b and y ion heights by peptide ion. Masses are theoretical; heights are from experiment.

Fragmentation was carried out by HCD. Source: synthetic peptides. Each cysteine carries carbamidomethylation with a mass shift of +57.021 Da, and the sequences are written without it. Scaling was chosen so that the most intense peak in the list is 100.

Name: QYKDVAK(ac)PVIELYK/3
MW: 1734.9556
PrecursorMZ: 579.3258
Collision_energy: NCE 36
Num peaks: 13
147.113 26 y1
292.129 7 b2
310.176 33 y2
420.224 2 b3
423.260 26 y3
431.258 26 y7 2+
535.251 11 b4
634.320 16 b5
665.387 49 y5
705.357 44 b6
764.455 22 y6
861.508 100 y7
875.462 3 b7

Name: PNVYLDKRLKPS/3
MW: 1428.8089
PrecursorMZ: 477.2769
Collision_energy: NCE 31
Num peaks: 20
106.050 4 y1
203.103 43 y2
212.103 38 b2
311.171 15 b3
331.198 1 y3
364.742 100 y6 2+
422.256 2 y7 2+
474.235 5 b4
478.798 8 y8 2+
560.330 34 y9 2+
587.319 2 b5
600.383 1 y5
609.864 30 y10 2+
614.364 7 b10 2+
666.885 43 y11 2+
702.346 10 b6
728.478 5 y6
843.505 5 y7
956.589 5 y8
1119.652 6 y9

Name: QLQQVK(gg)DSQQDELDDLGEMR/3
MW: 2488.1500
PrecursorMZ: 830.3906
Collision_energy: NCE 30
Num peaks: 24
175.119 16 y1
242.150 23 b2
306.159 26 y2
370.208 27 b3
435.202 9 y3
492.223 53 y4
498.267 9 b4
585.299 4 b9 2+
597.336 11 b5
605.308 49 y5
720.334 48 y6
835.361 100 y7
839.473 3 b6
946.918 30 y15 2+
948.445 67 y8
996.452 10 y16 2+
1041.532 3 b8
1060.482 8 y17 2+
1077.488 40 y9
1124.511 4 y18 2+
1192.515 52 y10
1320.574 22 y11
1535.664 6 y13
1650.691 7 y14

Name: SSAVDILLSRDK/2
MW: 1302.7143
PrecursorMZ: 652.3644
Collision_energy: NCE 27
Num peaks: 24
147.113 8 y1
175.071 8 b2
246.108 54 b3
262.140 9 y2
345.177 23 b4
418.241 10 y3
422.766 5 y7 2+
460.204 38 b5
480.280 12 y8 2+
505.273 46 y4
529.814 29 y9 2+
565.332 39 y10 2+
573.288 22 b6
608.848 14 y11 2+
618.357 65 y5
686.372 13 b7
731.441 89 y6
799.456 4 b8
844.525 46 y7
959.552 100 y8
1042.589 7 b10
1058.620 18 y9
1129.658 8 y10
1157.616 11 b11

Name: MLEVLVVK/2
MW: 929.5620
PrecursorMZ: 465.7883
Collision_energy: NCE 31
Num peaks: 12
147.113 22 y1
245.132 32 b2
246.181 34 y2
345.250 24 y3
374.174 9 b3
400.268 2 y7 2+
458.334 22 y4
473.243 3 b4
557.402 32 y5
586.327 2 b5
686.445 100 y6
799.529 53 y7

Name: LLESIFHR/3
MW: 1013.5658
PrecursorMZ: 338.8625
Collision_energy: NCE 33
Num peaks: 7
175.119 100 y1
227.175 12 b2
312.178 40 y2
459.246 86 y3
572.330 20 y4
659.362 56 y5
788.405 18 y6

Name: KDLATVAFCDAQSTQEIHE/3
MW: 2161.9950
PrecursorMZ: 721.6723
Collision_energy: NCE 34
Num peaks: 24
148.060 22 y1
244.129 12 b2
285.119 100 y2
350.205 5 b7 2+
357.213 11 b3
398.203 27 y3
428.250 14 b4
486.225 2 y8 2+
527.246 15 y4
529.298 14 b5
628.366 38 b6
655.305 10 y5
699.404 52 b7
704.332 4 b13 2+
756.352 20 y6
843.384 42 y7
846.472 25 b8
971.443 10 y8
1006.503 4 b9
1008.478 3 b18 2+
1042.480 6 y9
1121.530 11 b10
1157.507 6 y10
1192.567 5 b11